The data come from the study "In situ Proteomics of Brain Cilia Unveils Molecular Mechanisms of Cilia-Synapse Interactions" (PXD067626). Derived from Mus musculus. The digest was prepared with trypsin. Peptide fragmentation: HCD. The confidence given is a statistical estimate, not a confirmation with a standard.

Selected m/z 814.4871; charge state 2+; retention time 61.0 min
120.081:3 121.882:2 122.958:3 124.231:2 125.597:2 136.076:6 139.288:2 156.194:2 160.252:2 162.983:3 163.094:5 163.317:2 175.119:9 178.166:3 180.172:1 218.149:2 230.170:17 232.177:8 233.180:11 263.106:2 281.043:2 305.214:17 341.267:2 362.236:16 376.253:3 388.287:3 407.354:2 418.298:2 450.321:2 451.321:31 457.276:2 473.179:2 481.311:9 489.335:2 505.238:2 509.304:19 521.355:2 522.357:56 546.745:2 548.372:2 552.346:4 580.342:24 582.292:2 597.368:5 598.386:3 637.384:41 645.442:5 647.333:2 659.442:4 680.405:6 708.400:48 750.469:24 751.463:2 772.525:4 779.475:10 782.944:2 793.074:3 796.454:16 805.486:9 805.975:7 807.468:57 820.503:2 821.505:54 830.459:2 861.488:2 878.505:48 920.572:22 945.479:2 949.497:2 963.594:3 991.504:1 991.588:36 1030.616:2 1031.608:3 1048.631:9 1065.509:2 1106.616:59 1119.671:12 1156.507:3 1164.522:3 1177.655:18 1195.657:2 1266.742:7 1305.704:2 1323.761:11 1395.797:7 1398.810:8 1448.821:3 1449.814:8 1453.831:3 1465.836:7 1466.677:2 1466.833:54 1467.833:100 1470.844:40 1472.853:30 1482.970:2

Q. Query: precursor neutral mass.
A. Neutral mass = 2 × (m/z − 1.00728) = 1626.960 Da.

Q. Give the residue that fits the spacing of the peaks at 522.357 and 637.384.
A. With a residue mass of 115.027, aspartate (D) matches the gap of 115.027.

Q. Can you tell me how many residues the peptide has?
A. 10 residues in total.

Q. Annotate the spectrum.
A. 451.321 = y(1), 522.357 = y(2), 637.384 = y(3), 750.469 = y(4), 821.505 = y(5), 920.572 = y(6), 1048.631 = y(7), 1119.671 = y(8), 1266.742 = y(9), 362.236 = b(1), 509.304 = b(2), 580.342 = b(3), 708.400 = b(4), 807.468 = b(5), 878.505 = b(6), 991.588 = b(7), 1106.616 = b(8), 1177.655 = b(9), 1030.616 = y(7)-H2O, 1031.608 = y(7)-NH3, 481.311 = a(2), 552.346 = a(3), 680.405 = a(4), 779.475 = a(5), 963.594 = a(7), 805.486 = precursor-H2O 2+, 805.975 = precursor-NH3 2+, 120.081 = Imm-F, 305.214 = cleaved tag

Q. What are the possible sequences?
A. [TMTpro]-GFAQVAIDAK[TMTpro]
Estimated confidence: high

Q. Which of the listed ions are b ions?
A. b1, b2, b3, b4, b5, b6, b7, b8 and b9.